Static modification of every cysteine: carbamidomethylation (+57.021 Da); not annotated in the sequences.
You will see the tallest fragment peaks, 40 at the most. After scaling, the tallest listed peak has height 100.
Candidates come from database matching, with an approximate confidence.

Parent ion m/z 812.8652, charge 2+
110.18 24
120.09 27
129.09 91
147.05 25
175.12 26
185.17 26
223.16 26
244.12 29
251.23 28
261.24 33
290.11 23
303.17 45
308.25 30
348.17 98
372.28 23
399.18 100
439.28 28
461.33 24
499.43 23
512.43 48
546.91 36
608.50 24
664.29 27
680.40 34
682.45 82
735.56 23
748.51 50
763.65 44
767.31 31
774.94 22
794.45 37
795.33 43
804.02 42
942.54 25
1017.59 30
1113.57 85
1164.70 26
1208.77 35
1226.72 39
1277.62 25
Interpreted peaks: y1 +K (147.05), y2 +N (261.24), y3 +S (348.17), y4 +I (461.33), y5 +F (608.50), y8 +SSC (942.54), y10 +GN (1113.57), y11 +L (1226.72), y12++ +H (682.45), b3 +TCH (399.18), b4 +L (512.43), b9 (1017.59), b10 +F (1164.70), b11 +I (1277.62), y1-H2O (129.09), b2-H2O or y2-NH3 (244.12), p-H2O++ (804.02), imm H (110.18), imm F (120.09)
Possible peptides:
1. TCHLGNSSCFISNK, 99%
Mods: only the fixed ones; Precursor error: +1.5 ppm; Cleavages seen: 9 of 13; Source protein: Histidine biosynthesis bifunctional protein HisIE (hisI, P57207); Neutral mass: 1623.716 Da

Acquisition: Species: Buchnera aphidicola str. APS (Acyrthosiphon pisum). Sample conditions: strain: APS (symbiont of Acyrthosiphon pisum); material: Buchnera cells isolated from pea aphids; host: Acyrthosiphon pisum line LSR1, 4th instar. Digestion enzyme: trypsin. The measurements were made on Orbitrap Fusion. Fragments were measured at unit resolution, so match them within 0.5 m/z.